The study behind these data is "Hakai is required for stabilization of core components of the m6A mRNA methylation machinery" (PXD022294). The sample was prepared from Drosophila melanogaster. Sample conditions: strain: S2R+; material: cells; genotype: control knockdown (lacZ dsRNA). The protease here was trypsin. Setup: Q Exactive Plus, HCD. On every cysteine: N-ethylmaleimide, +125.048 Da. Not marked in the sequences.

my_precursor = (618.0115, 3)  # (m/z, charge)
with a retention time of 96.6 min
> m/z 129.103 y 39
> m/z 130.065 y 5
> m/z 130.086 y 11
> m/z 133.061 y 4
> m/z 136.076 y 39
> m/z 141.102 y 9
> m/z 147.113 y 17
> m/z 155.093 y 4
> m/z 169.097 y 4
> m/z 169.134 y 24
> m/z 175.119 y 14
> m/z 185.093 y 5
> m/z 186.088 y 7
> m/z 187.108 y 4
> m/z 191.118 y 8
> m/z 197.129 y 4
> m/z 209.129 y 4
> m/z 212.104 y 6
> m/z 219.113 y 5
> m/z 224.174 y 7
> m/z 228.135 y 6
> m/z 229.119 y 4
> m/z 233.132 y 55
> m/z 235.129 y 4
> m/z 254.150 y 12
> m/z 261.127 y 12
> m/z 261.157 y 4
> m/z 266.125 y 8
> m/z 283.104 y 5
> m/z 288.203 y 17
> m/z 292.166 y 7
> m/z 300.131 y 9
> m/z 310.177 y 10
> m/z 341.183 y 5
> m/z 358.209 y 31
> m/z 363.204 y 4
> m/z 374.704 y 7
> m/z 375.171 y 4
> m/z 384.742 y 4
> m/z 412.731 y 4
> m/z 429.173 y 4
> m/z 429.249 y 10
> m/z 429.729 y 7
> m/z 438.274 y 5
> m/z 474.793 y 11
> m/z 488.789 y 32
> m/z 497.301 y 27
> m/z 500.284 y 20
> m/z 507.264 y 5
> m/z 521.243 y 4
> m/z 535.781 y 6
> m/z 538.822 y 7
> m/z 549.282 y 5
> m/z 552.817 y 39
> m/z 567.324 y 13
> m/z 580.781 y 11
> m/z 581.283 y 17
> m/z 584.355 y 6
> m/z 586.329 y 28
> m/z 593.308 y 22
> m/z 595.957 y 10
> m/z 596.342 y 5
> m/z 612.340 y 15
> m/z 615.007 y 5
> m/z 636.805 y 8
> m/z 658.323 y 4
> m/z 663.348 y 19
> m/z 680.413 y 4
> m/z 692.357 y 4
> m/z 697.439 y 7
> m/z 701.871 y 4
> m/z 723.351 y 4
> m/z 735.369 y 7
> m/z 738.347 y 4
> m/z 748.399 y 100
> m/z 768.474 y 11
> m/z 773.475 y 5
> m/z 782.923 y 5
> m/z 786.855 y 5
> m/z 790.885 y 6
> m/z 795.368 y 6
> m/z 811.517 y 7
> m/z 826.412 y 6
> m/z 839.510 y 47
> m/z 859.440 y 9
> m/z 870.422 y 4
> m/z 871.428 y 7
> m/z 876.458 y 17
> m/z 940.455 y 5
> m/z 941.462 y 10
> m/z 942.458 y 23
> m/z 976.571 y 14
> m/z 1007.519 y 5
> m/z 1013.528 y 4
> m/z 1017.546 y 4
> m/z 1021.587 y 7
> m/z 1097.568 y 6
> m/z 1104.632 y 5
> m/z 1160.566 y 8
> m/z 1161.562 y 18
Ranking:
#1 SRQVLIAAHQPAYELR (confidence 99%)
Mods: none; Calculated mass: 1851.0115 Da; Source protein: Acetyl-CoA carboxylase, isoform A (Acc, A1Z784); Protein positions: 1217-1232; Observed mass: 1851.013 Da; Order taken from the database: S1-L5, P11-Y13
Peak labels: [(748.399, "y(6)"), (839.510, "b(8)"), (552.817, "b(10)++"), (136.076, "immonium Y"), (488.789, "b(9)++"), (876.458, "y(7)"), (288.203, "y(2)"), (612.340, "prec-NH3+++"), (976.571, "b(9)"), (175.119, "y(1)"), (567.324, "b(5)-NH3"), (768.474, "b(7)"), (859.440, "y(7)-NH3"), (429.729, "y(7)-H2O++"), (697.439, "b(6)"), (374.704, "y(6)++"), (811.517, "a(8)"), (584.355, "b(5)"), (782.923, "b(14)++"), (507.264, "y(8)++"), (1104.632, "b(10)"), (384.742, "b(7)++"), (209.129, "y(3)++"), (1013.528, "y(8)"), (680.413, "b(6)-NH3")]